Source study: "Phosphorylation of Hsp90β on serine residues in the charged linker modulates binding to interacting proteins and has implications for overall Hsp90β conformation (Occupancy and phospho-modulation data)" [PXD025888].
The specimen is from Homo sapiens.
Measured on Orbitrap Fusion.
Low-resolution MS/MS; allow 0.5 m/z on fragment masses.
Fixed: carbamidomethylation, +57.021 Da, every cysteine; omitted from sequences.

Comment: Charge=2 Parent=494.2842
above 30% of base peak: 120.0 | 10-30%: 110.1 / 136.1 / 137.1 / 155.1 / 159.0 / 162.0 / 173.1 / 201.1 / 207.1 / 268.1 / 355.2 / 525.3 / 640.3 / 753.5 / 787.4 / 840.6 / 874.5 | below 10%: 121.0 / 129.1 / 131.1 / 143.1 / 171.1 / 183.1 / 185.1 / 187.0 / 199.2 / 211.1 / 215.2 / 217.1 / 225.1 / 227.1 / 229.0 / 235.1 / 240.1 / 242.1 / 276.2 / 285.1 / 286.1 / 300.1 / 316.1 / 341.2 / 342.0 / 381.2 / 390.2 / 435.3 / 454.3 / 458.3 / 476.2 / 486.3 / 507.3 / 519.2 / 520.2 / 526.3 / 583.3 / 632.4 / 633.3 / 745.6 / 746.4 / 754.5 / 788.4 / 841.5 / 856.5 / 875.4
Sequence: FSLDAVSLK(+8.01), probability 0.99
Modifications: a heavy SILAC label on K9; Chemical formula: C39[13C]6H74N8[15N]2O14; Calculated mass: 986.5528 Da; Share of listed intensity explained: 32%; Source protein: Cytoplasmic dynein 1 light intermediate chain 1 (DYNC1LI1, Q9Y6G9); Protein positions: 134-142; Species: Homo sapiens; Precursor neutral mass: 986.554 Da; Order not shown by the fragments: none
Marked peaks: 137.1 (y1-H2O+), 155.1 (y1+), 207.1 (a2+), 217.1 (b2-H2O+), 235.1 (b2+), 268.1 (y2+), 355.2 (y3+), 454.3 (y4+), 507.3 (y5-H2O+), 525.3 (y5+), 633.3 (b6+), 640.3 (y6+), 753.5 (y7+), 754.5 (y7+ M+1), 840.6 (y8+), 841.5 (y8+ M+1)